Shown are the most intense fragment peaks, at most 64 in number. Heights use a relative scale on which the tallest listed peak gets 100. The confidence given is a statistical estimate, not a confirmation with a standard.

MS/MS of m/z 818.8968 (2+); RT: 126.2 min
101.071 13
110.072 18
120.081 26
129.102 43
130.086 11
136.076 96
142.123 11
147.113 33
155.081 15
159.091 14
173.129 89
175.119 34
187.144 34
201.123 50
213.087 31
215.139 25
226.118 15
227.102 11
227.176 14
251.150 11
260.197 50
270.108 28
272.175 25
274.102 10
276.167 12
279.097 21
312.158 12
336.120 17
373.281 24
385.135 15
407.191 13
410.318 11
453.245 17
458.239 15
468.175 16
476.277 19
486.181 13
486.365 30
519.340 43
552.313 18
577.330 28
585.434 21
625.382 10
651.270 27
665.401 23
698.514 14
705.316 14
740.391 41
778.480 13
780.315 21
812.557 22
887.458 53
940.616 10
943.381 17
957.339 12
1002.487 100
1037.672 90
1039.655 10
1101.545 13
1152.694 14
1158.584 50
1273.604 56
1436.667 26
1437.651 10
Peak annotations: 175.119 is y1 +R, 276.167 is y2 +T, 476.277 is y4 +SI, 577.330 is y5 +T, 740.391 is y6 +Y, 887.458 is y7 +F, 1002.487 is y8 +D, 1101.545 is y9 +V, 1158.584 is y10 +G, 1273.604 is y11 +D, 1436.667 is y12 +Y, 201.123 is b2 +SL, 173.129 is a2, 187.144 is internal IT-CO, 215.139 is internal IT, 279.097 is internal YD, 336.120 is internal YDG, 120.081 is immonium F, 136.076 is immonium Y
Ranking:
1. SLYDGVDFYTSITR, probability 50%
2. SIYDGVDFYTSITR, probability 50%
Precursor neutral mass: 1635.779 Da

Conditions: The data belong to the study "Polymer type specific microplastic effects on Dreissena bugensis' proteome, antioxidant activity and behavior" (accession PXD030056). Biological source: Dreissena rostriformis bugensis. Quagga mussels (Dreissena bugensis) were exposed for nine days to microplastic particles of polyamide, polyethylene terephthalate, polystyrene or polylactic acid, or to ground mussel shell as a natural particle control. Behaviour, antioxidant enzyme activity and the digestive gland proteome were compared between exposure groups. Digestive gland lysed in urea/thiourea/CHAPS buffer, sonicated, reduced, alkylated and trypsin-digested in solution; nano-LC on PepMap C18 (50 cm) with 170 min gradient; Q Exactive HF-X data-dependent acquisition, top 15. Recorded for this sample: material: digestive gland. Proteins were digested with trypsin. The measurements were made on Q Exactive HF-X.